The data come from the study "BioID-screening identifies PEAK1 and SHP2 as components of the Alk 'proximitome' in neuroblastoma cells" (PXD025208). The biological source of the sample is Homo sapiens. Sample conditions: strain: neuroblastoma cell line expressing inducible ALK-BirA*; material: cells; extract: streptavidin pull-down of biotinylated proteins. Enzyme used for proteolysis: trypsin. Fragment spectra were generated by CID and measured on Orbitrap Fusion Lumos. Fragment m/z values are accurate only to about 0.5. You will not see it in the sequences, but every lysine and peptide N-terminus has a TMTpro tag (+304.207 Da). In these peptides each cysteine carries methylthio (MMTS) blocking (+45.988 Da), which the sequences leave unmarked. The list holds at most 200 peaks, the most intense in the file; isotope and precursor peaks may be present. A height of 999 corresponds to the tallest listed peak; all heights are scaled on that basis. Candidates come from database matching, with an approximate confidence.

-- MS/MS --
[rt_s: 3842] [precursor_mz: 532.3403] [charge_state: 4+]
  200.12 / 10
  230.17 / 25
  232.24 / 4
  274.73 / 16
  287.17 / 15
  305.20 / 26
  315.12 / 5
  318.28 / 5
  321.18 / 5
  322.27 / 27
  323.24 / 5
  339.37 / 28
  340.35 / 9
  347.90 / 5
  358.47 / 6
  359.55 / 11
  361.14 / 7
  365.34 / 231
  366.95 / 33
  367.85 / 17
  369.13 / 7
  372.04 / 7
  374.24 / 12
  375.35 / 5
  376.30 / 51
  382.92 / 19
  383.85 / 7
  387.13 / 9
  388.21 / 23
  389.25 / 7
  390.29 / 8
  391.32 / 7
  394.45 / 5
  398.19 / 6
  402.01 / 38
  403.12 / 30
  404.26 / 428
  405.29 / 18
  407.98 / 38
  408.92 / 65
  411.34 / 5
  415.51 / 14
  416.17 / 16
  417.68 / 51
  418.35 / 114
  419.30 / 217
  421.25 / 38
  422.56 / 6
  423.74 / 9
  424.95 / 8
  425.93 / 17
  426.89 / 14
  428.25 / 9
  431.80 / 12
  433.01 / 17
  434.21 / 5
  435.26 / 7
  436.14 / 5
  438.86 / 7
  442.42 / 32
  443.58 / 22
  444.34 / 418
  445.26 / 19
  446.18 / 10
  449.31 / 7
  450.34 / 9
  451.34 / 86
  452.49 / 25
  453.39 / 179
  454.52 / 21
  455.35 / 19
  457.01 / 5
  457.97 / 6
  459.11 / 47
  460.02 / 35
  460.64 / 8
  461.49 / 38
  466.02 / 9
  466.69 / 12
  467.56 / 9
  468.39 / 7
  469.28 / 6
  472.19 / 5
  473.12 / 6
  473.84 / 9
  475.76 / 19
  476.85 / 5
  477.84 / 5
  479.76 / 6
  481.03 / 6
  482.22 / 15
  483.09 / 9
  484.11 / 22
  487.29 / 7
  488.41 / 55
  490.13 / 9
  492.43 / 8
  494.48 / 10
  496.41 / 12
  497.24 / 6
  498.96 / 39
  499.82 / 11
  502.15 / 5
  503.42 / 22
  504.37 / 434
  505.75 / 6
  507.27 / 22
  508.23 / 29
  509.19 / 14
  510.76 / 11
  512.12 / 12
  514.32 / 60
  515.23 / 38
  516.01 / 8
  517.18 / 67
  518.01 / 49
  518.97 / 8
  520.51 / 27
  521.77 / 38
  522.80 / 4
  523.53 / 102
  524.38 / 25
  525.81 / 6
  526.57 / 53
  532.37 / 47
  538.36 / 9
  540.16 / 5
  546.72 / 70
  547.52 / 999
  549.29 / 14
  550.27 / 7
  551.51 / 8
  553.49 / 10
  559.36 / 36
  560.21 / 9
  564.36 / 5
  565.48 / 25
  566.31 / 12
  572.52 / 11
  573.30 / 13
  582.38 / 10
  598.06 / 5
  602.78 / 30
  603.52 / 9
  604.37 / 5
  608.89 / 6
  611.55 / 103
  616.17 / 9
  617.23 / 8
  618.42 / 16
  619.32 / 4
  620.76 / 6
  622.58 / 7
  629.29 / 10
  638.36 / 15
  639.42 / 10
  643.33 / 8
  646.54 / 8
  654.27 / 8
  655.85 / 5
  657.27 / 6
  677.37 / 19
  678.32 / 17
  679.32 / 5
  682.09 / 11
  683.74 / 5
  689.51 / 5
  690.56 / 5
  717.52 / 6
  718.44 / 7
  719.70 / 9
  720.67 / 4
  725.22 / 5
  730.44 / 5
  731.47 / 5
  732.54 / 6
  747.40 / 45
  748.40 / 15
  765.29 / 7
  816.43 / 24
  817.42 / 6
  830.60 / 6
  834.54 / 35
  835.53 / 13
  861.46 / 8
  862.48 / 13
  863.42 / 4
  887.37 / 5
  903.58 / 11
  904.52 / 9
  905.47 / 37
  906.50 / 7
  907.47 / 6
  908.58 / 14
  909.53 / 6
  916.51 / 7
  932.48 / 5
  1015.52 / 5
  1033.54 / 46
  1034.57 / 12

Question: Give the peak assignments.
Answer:
mz,ion
451.34,y1 +K
547.52,y4²⁺ +PLK
611.55,y5²⁺ +Q
418.35,b1 +L
747.40,b4 +LSE
834.54,b5 +S
905.47,b6 +A
453.39,b6²⁺
1033.54,b7 +Q
444.34,b6-H2O²⁺
503.42,a2
452.49,y1 13C
748.40,b4 13C
835.53,b5 13C
906.50,b6 13C
1034.57,b7 13C

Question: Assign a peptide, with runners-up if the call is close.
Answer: LLSESAQPLKK
Estimated confidence: 99%

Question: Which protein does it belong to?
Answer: Thioredoxin-related transmembrane protein 1 (TMX1, Q9H3N1), residues 224 to 234.

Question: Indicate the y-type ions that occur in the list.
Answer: y1, y4 and y5.

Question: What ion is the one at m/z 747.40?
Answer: m/z 747.40, ion b4, the first 4 residues (LLSE), charge 1+.